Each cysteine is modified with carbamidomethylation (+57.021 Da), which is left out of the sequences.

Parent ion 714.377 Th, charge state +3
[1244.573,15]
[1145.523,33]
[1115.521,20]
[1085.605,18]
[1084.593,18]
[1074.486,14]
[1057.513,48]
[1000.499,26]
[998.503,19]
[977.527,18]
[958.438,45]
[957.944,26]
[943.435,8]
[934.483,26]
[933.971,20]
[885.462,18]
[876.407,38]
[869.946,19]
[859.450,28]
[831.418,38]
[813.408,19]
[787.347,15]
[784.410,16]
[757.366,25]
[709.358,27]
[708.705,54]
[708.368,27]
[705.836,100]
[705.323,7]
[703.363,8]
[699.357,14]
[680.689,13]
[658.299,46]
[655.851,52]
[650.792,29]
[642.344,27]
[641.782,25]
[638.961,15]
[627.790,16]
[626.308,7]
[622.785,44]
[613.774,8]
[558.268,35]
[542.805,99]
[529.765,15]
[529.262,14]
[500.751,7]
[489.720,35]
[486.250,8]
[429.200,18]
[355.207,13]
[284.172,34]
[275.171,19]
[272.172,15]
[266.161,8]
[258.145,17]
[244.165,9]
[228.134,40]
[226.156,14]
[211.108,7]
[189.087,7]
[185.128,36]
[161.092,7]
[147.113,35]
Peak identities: y1 at 147.11; y2 at 275.17; y7 at 859.45; y9 at 1084.59; y9++ at 542.81; y11++ at 655.85; y13++ at 784.41; y17+++ at 680.69; b2 at 189.09; b7 at 831.42; b9 at 1057.51; b9++ at 529.26; b12++ at 699.36; b14++ at 813.41; b15++ at 869.95; b16++ at 933.97; y2-NH3 at 258.15; a2 at 161.09; precursor-H2O+++ at 708.37; precursor-NH3+++ at 708.71; b9++ M+1 at 529.77; y9 M+1 at 1085.61
Proposed sequence: TSEQKKEPEPKDEVLQQK
Reliability: 0.99
Intensity explained: 38% | Bonds covered: 11 of 17 | Protein's organism: Homo sapiens | Order not fixed by the main ion series: E3-K5, K6-E7, P8-E9, P10-K11, E13-V14

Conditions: Sample from Homo sapiens. Conditions of this sample: material: glioblastoma cell line cells. Precursors were fragmented using HCD.